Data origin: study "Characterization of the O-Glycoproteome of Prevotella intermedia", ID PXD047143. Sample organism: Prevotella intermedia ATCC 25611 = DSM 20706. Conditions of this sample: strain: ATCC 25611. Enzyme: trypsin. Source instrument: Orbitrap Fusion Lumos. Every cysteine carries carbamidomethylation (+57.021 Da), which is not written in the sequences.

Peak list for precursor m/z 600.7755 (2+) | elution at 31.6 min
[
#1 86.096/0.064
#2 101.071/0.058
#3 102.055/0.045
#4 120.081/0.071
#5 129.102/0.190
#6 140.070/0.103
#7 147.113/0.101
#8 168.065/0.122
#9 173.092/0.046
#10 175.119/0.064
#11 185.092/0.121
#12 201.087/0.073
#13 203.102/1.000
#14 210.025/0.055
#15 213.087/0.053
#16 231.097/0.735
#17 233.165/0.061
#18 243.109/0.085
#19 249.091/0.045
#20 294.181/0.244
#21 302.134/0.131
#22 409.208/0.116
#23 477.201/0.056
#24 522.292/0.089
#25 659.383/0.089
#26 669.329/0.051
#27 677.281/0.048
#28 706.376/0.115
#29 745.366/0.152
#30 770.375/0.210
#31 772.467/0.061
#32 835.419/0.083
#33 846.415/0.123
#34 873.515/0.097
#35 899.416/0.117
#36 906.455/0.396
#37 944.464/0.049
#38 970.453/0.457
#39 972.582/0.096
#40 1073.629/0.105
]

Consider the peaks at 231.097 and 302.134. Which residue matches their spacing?
The residue matching the gap of 71.037 is alanine (A), residue mass 71.037.

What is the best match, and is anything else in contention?
1) TEAETM[Oxidation]LDFK | 0.99

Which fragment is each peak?
86.096 (immonium L/I) | 102.055 (immonium E) | 120.081 (immonium F) | 129.102 (y1-H2O+) | 147.113 (y1+) | 173.092 (internal-EA-CO) | 201.087 (internal-EA) | 203.102 (a2+) | 213.087 (b2-H2O+) | 231.097 (b2+) | 249.091 (internal-TM[Oxidation]) | 294.181 (y2+) | 302.134 (b3+) | 409.208 (y3+) | 477.201 (internal-TM[Oxidation]LD) | 522.292 (y4+) | 669.329 (y5+) | 706.376 (y6-CH4SO+) | 770.375 (y6+) | 835.419 (y7-CH4SO+) | 899.416 (y7+) | 906.455 (y8-CH4SO+) | 970.453 (y8+)

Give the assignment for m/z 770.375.
Peak at m/z 770.375, assigned y6+: the last 6 residues (TMLDFK), charge 1+.

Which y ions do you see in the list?
y1, y2, y3, y4, y5, y6, y7 and y8.

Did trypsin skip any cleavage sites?
There are none.